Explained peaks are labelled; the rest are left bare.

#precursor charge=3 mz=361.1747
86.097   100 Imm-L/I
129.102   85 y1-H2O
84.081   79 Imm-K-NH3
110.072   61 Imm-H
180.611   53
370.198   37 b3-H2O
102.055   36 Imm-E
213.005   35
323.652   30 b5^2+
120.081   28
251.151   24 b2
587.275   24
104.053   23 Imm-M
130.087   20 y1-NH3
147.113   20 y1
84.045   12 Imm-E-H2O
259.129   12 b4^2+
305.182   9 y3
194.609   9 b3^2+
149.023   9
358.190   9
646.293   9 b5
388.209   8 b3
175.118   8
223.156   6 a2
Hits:
* HLHEEMGTK, confident, 99%
Chemical formula: C45H72N14O15S; Theoretical neutral mass: 1080.5022 Da; Explained intensity: 78%; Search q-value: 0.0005; Species: Dreissena polymorpha; Neutral mass: 1080.502 Da

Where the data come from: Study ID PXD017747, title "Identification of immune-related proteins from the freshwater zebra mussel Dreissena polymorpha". The sample under study is from Dreissena polymorpha. The digesting enzyme was trypsin. The mass spectrometer used for acquisition was Q Exactive HF.